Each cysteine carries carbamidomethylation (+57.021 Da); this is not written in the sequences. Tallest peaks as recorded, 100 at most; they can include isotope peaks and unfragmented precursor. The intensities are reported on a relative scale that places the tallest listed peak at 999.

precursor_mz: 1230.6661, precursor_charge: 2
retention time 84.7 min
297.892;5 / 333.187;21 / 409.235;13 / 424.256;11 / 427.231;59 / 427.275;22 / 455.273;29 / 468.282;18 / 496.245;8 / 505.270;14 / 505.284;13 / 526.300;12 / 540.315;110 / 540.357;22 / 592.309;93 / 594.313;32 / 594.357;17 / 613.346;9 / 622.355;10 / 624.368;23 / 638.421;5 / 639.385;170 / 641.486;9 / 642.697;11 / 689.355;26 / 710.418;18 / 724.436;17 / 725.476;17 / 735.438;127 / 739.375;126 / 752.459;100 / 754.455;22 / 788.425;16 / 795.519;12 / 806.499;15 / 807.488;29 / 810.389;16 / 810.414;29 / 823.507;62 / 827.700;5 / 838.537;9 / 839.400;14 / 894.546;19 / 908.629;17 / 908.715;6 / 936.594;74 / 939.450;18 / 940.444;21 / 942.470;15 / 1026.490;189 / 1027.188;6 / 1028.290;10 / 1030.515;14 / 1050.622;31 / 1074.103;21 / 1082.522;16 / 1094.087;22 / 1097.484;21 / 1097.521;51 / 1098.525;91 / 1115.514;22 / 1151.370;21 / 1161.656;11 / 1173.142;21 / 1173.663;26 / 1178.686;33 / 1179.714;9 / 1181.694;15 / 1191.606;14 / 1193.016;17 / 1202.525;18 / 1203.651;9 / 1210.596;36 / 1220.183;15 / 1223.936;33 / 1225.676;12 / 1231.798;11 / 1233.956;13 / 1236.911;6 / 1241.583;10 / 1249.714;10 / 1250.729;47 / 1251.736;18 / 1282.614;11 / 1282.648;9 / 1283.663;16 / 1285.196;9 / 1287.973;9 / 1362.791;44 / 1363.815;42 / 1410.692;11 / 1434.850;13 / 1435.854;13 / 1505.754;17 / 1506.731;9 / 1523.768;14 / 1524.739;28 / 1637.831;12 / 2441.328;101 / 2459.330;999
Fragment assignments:
  333.187 y3 +GTR
  505.270 y5 +TA
  592.309 y6 +S
  739.375 y7 +F
  810.414 y8 +A
  939.450 y9 +E
  1026.490 y10 +S
  1097.521 y11 +A
  1210.596 y12 +L
  1410.692 y14 +Q(deam)A
  1524.739 y15 +N
  1637.831 y16 +I
  1074.103 y21++
  1173.663 y23++ +AQ
  427.231 b4
  540.315 b5 +L
  639.385 b6 +V
  752.459 b7 +L
  823.507 b8 +A
  936.594 b9 +I
  1050.622 b10 +N
  1250.729 b12 +Q(deam)A
  1363.815 b13 +L
  1434.850 b14 +A
  1506.731 y15-H2O
  622.355 b6-NH3
  735.438 b7-NH3
  1161.656 b11-H2O
  1251.736 b12 isotope
  1435.854 b14 isotope
Best match: NAQLLVLAINQ(deam)ALASEAFSTAGTR
Confidence: outside chance
Other contenders: n/a
Neutral mass: 2459.318 Da

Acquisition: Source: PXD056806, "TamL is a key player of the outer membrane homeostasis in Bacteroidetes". The biological source of the sample is Flavobacterium johnsoniae. Sample conditions: medium: CYE medium. The peptides result from digestion with trypsin. MS used: timsTOF Pro.